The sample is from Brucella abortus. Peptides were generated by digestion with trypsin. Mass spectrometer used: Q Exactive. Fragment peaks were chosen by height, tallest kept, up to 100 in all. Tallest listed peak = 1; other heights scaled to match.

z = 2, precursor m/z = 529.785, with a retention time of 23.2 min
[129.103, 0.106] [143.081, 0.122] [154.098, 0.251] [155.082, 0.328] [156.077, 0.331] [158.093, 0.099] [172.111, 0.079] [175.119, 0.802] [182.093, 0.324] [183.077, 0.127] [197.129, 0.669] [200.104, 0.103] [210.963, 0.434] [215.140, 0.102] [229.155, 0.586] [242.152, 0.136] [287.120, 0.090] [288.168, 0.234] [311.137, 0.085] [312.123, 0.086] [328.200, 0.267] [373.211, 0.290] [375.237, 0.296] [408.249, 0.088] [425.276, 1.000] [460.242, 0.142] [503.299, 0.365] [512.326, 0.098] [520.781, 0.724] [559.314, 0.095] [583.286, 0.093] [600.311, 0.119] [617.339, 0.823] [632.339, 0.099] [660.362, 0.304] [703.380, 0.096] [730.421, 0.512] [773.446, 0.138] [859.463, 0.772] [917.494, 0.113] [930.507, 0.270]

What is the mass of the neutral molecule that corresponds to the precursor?
(m/z − 1.00728) × 2 = 1057.555 Da.

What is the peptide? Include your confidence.
QAELNQSIR [confident, 99%]

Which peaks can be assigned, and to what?
617.34 y5
175.12 y1
859.46 y7
520.78 precursor-H2O(2+)
730.42 y6
503.30 y4
182.09 b2-H2O
375.24 y3
930.51 y8
183.08 b2-NH3
600.31 y5-NH3
200.10 b2
158.09 y1-NH3
312.12 b3-NH3
311.14 b3-H2O
172.11 a2

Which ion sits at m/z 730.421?
It is y6 at m/z 730.421: the last 6 residues (LNQSIR), charge 1+.